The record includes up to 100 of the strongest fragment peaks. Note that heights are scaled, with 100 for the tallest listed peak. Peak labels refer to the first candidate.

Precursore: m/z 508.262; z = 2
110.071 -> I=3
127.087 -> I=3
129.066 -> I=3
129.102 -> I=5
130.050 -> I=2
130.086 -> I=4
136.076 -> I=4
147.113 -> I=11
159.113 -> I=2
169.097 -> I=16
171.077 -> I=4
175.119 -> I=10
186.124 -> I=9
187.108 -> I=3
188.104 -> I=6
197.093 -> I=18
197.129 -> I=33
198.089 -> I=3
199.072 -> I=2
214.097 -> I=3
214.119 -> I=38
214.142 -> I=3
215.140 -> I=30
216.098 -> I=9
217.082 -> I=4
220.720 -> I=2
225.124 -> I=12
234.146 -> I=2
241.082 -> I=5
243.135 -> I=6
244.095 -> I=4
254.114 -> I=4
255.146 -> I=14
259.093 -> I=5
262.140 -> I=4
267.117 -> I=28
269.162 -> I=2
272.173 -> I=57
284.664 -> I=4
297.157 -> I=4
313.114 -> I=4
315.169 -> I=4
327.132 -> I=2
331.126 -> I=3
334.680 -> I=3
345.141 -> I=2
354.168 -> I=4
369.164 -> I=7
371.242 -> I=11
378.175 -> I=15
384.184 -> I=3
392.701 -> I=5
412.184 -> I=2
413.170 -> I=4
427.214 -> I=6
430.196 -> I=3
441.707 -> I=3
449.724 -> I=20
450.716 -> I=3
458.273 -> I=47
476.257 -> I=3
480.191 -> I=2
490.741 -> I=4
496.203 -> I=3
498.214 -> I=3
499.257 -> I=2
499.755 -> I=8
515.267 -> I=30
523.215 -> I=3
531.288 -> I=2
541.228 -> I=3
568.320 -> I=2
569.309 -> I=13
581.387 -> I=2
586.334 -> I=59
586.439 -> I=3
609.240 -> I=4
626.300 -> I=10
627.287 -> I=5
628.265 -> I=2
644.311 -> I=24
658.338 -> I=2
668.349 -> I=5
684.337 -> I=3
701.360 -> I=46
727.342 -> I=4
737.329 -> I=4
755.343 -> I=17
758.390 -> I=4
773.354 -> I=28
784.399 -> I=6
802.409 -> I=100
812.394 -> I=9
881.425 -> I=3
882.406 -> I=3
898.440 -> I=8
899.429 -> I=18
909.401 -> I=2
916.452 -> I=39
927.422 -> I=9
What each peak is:
175.119 → y1 +R
272.173 → y2 +P
371.242 → y3 +V
458.273 → y4 +S
586.334 → y5 +Q
701.360 → y6 +D
802.409 → y7 +T
916.452 → y8 +N
214.119 → b2 +VN
315.169 → b3 +T
430.196 → b4 +D
255.146 → y2-17
568.320 → y5-18
569.309 → y5-17
284.664 → y5-18^2
684.337 → y6-17
784.399 → y7-18
392.701 → y7-18^2
898.440 → y8-18
899.429 → y8-17
449.724 → y8-18^2
197.093 → b2-17
297.157 → b3-18
412.184 → b4-18
413.170 → b4-17
541.228 → b5-17
628.265 → b6-17
186.124 → a2
499.257 → p-18^2
499.755 → p-17^2
159.113 → int SV-28
169.097 → int SV-18
187.108 → int SV
188.104 → int NT-28
197.129 → int VP
198.089 → int NT-18
199.072 → int TD-18
216.098 → int NT
217.082 → int TD
244.095 → int DQ
313.114 → int NTD-18
327.132 → int TDQ-18
331.126 → int NTD
345.141 → int TDQ
Top hit: VNTDQSVPR
Assignment confidence: confident
Modifications: none; Formula: C41H70N14O16; Matched intensity: 63%; Bonds covered: 8 of 8; From protein: Protein ref(2)P (ref(2)P, P14199); Location: 290-298; Precursor neutral mass: 1014.509 Da

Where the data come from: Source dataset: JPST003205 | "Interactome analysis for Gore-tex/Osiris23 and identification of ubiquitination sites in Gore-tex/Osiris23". The sample was obtained from Drosophila melanogaster. S2 cells transfected with HA- or Flag-tagged Gox; RIPA lysis; immunoprecipitation with antibody magnetic beads; digestion; nanoLC C18 with LTQ-Orbitrap Velos Pro (CID, experiment 1) or Orbitrap Eclipse with Aurora column (HCD, experiments 2-3), data-dependent. Recorded for this sample: strain: Schneider 2 (S2) cells; material: cultured cells; medium: Sf-900II serum-free medium. The enzyme used for digestion was trypsin.